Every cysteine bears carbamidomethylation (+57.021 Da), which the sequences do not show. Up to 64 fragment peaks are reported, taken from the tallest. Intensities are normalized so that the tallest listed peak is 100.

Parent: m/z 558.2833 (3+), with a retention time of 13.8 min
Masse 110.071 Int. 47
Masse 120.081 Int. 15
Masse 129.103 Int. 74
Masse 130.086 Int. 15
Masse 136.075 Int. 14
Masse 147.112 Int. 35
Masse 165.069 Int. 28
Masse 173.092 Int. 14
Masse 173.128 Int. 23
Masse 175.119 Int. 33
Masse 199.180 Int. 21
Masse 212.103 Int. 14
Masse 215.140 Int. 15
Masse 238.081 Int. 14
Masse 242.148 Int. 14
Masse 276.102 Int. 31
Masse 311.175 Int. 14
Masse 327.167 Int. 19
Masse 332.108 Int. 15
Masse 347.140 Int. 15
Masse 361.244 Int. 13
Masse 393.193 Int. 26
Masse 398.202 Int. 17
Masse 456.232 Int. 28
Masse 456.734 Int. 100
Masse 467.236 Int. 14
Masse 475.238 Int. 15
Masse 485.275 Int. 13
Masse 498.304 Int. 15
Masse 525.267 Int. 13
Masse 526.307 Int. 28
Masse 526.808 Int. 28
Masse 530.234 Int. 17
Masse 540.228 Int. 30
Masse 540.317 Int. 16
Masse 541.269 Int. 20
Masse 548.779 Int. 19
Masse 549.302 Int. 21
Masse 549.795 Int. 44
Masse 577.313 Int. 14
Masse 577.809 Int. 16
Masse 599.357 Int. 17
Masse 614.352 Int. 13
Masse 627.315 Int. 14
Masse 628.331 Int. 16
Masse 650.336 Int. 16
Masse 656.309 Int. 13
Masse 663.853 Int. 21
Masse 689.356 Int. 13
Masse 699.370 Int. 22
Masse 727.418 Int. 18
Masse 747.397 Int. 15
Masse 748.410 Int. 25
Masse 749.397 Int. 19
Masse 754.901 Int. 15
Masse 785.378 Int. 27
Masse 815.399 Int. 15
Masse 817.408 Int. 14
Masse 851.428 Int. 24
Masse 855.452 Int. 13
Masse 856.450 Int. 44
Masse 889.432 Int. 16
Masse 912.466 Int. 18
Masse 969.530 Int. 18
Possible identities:
- M[Oxidation]QAATGQLQ[Deamidated]QTHTLK: 95%
- M[Oxidation]QAATGQLQQ[Deamidated]THTLK: 5%
Localization is not certain.
Formula: C69H117N21O25S
Error: +1.8 ppm
Backbone bonds with an ion: 12 of 14
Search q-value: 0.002
Protein's organism: Vibrio cholerae
Fragment annotation, assuming the first:
110.07  H immonium
129.10  y1-H2O
130.09  y1-NH3
147.11  y1
212.10  b2-CH4SO
276.10  b2
347.14  b3
361.24  y3
485.28  y8++
498.30  y4
549.30  y9++
577.81  y10++
599.36  y5
628.33  y11++
663.85  y12++
699.37  y13++
727.42  y6
754.90  y14-NH3++
856.45  y7
969.53  y8

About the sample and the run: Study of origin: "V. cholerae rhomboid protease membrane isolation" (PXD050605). Source organism: Vibrio cholerae O1 biovar El Tor str. N16961. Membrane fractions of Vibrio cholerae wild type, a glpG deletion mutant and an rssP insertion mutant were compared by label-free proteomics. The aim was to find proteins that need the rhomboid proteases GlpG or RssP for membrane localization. Cells lysed by French Press, membranes pelleted by ultracentrifugation, SDS-PAGE gel cut into 10 bands, in-gel trypsin digestion, nanoLC-MS/MS on Orbitrap Fusion Lumos, data-dependent acquisition. Conditions of this sample: strain: N16961; material: membrane fraction; fraction: gel band 10. Enzymatic digestion was performed using trypsin. The mass spectrometer was Orbitrap Fusion Lumos.